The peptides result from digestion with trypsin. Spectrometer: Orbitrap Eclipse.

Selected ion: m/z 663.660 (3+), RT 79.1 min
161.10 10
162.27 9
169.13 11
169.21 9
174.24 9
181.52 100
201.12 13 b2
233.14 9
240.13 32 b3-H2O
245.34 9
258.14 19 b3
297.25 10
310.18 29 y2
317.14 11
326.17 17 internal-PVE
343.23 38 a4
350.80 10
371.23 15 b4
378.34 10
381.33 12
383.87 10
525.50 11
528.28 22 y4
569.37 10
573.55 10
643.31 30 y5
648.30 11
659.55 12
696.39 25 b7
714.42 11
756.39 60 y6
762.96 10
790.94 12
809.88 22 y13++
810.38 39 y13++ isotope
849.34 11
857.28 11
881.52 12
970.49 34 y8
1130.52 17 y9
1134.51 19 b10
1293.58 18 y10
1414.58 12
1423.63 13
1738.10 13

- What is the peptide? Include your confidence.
  VTGIPVEYC(+57.02)DVLDFAYK [confident]

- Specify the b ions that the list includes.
  b2, b3, b4, b7 and b10.

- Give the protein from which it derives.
  Cilia- and flagella-associated protein 74 (CFAP74, D4P3R7), residues 644 to 660.

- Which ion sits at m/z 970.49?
  The ion at m/z 970.49 is y8, corresponding to the last 8 residues (DVLDFAYK), charge 1+.

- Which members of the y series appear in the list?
  y2, y4, y5, y6, y8, y9, y10 and y13.